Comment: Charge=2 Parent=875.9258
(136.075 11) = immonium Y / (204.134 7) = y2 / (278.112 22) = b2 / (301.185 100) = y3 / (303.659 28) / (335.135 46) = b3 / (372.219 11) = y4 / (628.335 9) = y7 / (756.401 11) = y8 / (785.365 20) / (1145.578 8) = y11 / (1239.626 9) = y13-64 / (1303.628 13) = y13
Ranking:
1) YNGISAM(+15.99)EIQGQAAPGK, 0.99
Mods: oxidation on M7
Elemental formula: C74H119N21O26S
Calculated mass: 1749.8356 Da
Share of listed intensity explained: 84%
Cleavages seen: 9 of 16
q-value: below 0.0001
Observed mass: 1749.837 Da
Order not fixed by the main ion series: Y1-N2, S5-A6, M7-I9, G11-A13, G16-K17

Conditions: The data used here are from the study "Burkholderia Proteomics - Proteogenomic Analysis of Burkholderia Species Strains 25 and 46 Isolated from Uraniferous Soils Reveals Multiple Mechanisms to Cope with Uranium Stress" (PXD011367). The sample was obtained from Burkholderia sp. H5.7(2011). Sample conditions: strain: SRS-46; genome: SAMN08567954; material: cells; treatment: untreated (no uranium); dose: 0 µM uranium; time: 1 day; medium: 4 M medium with 0.04% yeast extract. The digesting enzyme was trypsin. The peptides were measured on Q Exactive.